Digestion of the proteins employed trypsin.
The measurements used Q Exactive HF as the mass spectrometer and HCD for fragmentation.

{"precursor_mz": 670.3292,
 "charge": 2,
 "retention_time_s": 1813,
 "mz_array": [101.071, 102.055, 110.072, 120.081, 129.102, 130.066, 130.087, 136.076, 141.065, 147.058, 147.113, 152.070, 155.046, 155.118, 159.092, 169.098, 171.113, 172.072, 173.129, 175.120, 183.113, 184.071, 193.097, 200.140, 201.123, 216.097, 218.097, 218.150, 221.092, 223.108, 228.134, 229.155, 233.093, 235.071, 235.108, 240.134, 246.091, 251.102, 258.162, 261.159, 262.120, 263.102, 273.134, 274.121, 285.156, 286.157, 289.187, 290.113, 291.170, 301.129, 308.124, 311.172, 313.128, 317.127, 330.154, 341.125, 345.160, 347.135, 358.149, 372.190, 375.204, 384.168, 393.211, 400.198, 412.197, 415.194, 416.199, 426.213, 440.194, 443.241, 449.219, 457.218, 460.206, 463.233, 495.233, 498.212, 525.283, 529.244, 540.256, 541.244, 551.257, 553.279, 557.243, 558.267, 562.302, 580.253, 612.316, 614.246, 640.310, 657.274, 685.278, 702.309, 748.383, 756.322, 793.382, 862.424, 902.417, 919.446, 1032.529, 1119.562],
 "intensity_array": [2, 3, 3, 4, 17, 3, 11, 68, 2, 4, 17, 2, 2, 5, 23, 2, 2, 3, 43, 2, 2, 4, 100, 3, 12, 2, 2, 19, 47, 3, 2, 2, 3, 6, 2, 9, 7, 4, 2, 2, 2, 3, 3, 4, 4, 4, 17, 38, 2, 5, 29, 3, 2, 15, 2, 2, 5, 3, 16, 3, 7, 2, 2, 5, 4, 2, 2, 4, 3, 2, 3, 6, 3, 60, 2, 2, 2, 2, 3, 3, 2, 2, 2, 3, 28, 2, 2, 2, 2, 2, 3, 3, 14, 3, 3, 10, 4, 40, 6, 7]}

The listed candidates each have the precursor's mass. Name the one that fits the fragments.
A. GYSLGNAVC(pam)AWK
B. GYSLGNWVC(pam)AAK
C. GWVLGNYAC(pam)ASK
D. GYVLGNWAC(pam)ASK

Candidate B. Series b and y, matched ions: 8 for A, 12 for B, 1 for C and 3 for D.

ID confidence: 90%
What each peak is:
y1-H2O	129.10
y1-NH3	130.09
immonium Y	136.08
y1	147.11
immonium W	159.09
internal LG	171.11
internal GN	172.07
a2	193.10
y2-H2O	200.14
y2-NH3	201.12
internal C(pam)A-CO	218.10
y2	218.15
b2	221.09
internal YS-CO	223.11
internal YS-H2O	233.09
internal C(pam)A	246.09
internal YS	251.10
internal WV-CO	258.16
internal NW-CO	273.13
internal VC(pam)	274.12
internal LGN	285.16
internal WV	286.16
y3	289.19
b3-H2O	290.11
internal NW	301.13
b3	308.12
internal C(pam)AA	317.13
internal VC(pam)A	345.16
internal GNW	358.15
internal SLGN	372.19
internal NWV	400.20
internal VC(pam)AA	416.20
internal GNWV	457.22
y4	463.23
y5	562.30
y6	748.38
y7	862.42
y8-NH3	902.42
y8	919.45
y9	1032.53
y10	1119.56